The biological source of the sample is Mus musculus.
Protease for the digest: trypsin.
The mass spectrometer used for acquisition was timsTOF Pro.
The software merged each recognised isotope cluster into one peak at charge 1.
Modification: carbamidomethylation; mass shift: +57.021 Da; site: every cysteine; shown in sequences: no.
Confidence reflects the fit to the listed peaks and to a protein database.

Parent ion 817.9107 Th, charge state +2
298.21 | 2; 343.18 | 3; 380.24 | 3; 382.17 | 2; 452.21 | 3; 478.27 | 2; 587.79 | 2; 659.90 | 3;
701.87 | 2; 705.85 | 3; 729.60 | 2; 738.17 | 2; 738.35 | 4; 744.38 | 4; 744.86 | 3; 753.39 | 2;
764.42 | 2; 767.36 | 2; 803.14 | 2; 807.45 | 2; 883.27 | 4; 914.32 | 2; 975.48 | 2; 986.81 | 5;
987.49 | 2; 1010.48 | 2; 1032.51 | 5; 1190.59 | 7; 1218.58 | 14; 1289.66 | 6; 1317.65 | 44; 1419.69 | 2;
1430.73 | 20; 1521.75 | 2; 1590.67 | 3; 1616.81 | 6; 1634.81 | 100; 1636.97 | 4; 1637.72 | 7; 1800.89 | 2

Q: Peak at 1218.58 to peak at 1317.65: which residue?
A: Gap: 99.07 | Match: valine (V) | Residue mass: 99.07

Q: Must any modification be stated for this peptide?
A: Negative.

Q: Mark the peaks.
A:
1521.75	y14
478.27	b5
975.48	b9
1032.51	b10
1218.58	b11
1317.65	b12
1430.73	b13
744.38	b14(2+)
1190.59	a11
1289.66	a12
1634.81	parent

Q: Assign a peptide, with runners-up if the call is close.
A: LGVHALSCHGWVLGE
Confidence: 99%

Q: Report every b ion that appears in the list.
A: b5, b9, b10, b11, b12, b13 and b14.

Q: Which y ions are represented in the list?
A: y14.